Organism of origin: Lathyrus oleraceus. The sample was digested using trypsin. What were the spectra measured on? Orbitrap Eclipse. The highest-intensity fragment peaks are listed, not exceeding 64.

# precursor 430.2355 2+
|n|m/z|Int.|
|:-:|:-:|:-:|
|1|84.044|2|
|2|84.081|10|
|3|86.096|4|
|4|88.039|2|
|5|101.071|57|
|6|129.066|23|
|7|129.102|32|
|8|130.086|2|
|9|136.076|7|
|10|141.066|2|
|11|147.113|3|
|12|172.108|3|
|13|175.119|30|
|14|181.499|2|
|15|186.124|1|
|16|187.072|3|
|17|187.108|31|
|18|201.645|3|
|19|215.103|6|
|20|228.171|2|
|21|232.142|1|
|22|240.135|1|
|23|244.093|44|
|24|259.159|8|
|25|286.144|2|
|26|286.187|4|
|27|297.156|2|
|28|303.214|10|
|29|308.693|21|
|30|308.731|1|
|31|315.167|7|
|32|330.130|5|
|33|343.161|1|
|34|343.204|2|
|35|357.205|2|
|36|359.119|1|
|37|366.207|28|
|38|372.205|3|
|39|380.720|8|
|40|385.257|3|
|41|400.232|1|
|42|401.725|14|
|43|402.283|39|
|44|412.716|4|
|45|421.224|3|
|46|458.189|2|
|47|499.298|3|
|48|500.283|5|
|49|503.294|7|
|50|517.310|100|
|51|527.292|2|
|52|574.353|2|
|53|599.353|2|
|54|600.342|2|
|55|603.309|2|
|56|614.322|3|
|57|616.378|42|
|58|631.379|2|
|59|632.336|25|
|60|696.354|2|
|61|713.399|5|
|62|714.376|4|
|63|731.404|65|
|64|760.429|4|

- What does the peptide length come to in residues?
  It has 8 residues.

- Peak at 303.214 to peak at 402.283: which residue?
  A gap of 99.069 fits valine (V), residue mass 99.068.

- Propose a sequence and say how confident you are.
  GADVDVKR
Conf.: 0.99
Alternatives: -

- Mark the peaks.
  517.310,y4
731.404,y6
101.071,a2
244.093,b3
616.378,y5
402.283,y3
187.108,int. DV-28
175.119,y1
366.207,y6^2+
129.066,b2
308.693,y5^2+
401.725,y7^2+
84.081,immonium K-17
303.214,y2
259.159,y4^2+
315.167,a4
215.103,int. DV
330.130,int. DVD
500.283,y4-17
713.399,y6-18
286.187,y2-17
714.376,y6-17
385.257,y3-17
499.298,y4-18
187.072,int. AD
228.171,int. VK
458.189,b5
88.039,immonium D
599.353,y5-17
357.205,y6-18^2+
343.161,b4

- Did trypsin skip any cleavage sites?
  The number of missed sites is 1: after K7.

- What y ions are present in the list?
  y1, y2, y3, y4, y5, y6 and y7.